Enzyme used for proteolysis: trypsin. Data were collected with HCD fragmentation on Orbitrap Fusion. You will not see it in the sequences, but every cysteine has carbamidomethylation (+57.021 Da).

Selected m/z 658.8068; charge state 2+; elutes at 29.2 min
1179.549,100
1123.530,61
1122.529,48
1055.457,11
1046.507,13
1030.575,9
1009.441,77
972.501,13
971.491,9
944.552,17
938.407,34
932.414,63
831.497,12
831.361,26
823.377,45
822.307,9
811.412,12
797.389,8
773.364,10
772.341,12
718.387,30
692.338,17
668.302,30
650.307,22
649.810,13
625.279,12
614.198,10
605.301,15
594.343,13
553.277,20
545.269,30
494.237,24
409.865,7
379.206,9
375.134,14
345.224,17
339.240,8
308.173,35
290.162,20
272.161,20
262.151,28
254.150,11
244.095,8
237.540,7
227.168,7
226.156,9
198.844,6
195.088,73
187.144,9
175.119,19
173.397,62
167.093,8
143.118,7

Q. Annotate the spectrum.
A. a2 = 167.09, y1 = 175.12, b2 = 195.09, y2 = 262.15, b3-H2O = 290.16, b3 = 308.17, b4 = 379.21, b5 = 494.24, y5 = 545.27, b6 = 625.28, y6 = 692.34, b7 = 772.34, y7 = 823.38, y8 = 938.41, y9 = 1009.44, b10 = 1055.46, y10 = 1122.53, y10 isotope = 1123.53, y11 = 1179.55

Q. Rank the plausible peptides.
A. HGIADMFGPQ[Deamidated]SR - probable, 95%

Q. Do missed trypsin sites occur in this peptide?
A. None were missed.

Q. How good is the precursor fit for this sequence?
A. Error in ppm: +0.9 (calculated m/z 658.8062).